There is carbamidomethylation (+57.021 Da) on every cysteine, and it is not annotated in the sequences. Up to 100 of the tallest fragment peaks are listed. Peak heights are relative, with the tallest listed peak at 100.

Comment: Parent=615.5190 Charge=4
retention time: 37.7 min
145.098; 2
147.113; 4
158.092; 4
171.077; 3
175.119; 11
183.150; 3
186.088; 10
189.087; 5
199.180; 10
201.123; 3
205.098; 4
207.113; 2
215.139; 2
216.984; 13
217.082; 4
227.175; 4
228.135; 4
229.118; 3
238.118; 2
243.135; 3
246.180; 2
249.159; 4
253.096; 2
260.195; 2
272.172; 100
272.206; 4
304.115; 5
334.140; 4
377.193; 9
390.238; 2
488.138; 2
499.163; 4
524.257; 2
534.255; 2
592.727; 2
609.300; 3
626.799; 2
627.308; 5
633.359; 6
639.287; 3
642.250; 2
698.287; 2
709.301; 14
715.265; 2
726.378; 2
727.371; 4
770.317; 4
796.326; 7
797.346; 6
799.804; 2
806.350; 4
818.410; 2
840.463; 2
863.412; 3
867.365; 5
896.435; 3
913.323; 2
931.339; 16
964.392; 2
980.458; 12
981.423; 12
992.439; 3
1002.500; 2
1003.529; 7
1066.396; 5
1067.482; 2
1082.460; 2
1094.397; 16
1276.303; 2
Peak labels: 175.119 is y1 +R | 272.172 is y2 +P | 524.257 is y4 +HD | 639.287 is y5 +D | 770.317 is y6 +M | 980.458 is y8 +PI | 1067.482 is y9 +S | 534.255 is y9^2+ | 626.799 is y11^2+ +NA | 217.082 is b2 +SE | 642.250 is b6 | 931.339 is b9 +SSD | 1094.397 is b10 +Y | 158.092 is y1-17 | 913.323 is b9-18 | 189.087 is a2 | 186.088 is int. NA | 228.135 is int. IN | 499.163 is int. MDHD | 709.301 is int. PIMDHD
Best candidate: SENSHSSSDYINASPIMDHDPR
Match confidence: 0.99
PTMs: none
Molecular formula: C100H151N31O40S
Calculated mass: 2458.0455 Da
Error: +0.6 ppm
Taxon: Bos taurus
Measured neutral mass: 2458.047 Da
Order not shown by the fragments: S1-E2, N3-S6, S7-D9, N12-A13, P15-I16, H19-D20
Likely interfering peptide: EGKPTNVEEDDPELFK (3+, m/z 616.30): 147.113 is y1 | 627.308 is b6 | 633.359 is y5 | 726.378 is b7 | 863.412 is y7

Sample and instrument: Sample origin: Bos taurus. Frozen pituitary tissue was bead-homogenised and the protein extracted, then digested with the PreOmics iST kit. Label-free LC-MS/MS used an M-Class UPLC coupled to a Q Exactive HF-X in random order. Proteins were quantified with MaxQuant. Recorded for this sample: material: anterior pituitary; time: 21 weeks of age. Cleavage enzyme: trypsin. Fragmentation was carried out by HCD.